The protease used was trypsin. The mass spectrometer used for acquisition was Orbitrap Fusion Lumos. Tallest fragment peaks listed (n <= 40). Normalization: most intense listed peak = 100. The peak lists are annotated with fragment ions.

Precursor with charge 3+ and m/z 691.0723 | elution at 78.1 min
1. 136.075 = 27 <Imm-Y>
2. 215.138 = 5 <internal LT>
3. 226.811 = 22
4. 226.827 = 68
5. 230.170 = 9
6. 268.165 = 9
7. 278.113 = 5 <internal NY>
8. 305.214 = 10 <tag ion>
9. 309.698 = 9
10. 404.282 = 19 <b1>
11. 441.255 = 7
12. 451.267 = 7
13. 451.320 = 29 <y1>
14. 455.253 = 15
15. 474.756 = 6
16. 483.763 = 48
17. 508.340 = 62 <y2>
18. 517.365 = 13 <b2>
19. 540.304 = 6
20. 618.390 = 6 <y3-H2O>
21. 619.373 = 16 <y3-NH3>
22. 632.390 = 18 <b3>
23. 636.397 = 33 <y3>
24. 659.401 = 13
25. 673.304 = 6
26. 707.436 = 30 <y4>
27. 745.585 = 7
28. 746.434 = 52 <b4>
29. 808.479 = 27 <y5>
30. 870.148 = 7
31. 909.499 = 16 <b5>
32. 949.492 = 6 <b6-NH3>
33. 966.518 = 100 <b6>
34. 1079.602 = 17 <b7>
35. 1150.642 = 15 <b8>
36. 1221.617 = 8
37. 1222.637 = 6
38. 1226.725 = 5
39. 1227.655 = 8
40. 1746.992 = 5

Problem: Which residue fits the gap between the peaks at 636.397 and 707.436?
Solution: The gap comes to 71.039. The residue that fits is alanine (A), residue mass 71.037.

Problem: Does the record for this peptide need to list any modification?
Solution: Yes; a TMTpro tag on the N-terminus, deamidation on N3 and a TMTpro tag on K14.

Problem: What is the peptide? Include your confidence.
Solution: [TMTpro]-VLN[Deamidated]NYGIALTAQGK[TMTpro]
Confidence in the match: 98%